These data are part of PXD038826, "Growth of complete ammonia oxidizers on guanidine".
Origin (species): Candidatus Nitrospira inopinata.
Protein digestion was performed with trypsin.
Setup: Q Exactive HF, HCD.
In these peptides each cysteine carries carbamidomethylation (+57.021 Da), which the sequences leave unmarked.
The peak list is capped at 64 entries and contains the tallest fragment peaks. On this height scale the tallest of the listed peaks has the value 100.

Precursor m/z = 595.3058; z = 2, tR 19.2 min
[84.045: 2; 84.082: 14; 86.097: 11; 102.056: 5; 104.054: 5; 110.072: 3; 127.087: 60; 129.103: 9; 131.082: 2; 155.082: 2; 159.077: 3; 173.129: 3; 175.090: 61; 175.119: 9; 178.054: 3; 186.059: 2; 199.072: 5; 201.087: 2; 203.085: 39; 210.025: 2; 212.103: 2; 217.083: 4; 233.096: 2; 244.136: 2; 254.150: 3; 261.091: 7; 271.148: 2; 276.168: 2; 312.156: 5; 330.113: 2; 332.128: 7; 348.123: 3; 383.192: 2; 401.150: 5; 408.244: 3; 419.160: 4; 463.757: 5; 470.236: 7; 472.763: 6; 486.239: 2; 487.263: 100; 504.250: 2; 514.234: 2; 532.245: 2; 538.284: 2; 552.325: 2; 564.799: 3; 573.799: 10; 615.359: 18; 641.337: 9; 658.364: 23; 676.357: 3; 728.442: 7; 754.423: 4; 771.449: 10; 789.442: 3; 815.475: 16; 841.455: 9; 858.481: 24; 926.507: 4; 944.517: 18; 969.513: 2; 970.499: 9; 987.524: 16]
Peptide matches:
  AMESLK[+43.0058]PNTR, probability 90%
PTMs: carbamylation on K6; Formula: C48H84N16O17S; Monoisotopic mass: 1188.5921 Da; Error: +4.1 ppm; Intensity explained: 64%; From protein: Cytochrome c-554 (cycA, A0A0S4KP21); Species: Candidatus Nitrospira; Order taken from the database: A1-M2, P7-N8
Interpreted peaks:
487.263  y4+
175.090  a2+
203.085  b2+
858.481  y7+
658.364  y5+
987.524  y8+
86.097  immonium L/I
771.449  y6+
175.119  y1+
641.337  y5-NH3+
970.499  y8-NH3+
841.455  y7-NH3+
470.236  y4-NH3+
261.091  internal ME
332.128  b3+
104.054  immonium M
102.056  immonium E
401.150  b4-H2O+
199.072  internal ES-H2O
419.160  b4+
754.423  y6-NH3+
217.083  internal ES
348.123  internal MES
969.513  y8-H2O+
514.234  b5-H2O+
276.168  y2+
212.103  internal PN
504.250  a5+
84.045  immonium E-H2O
233.096  internal ME-CO
330.113  internal MES-H2O
532.245  b5+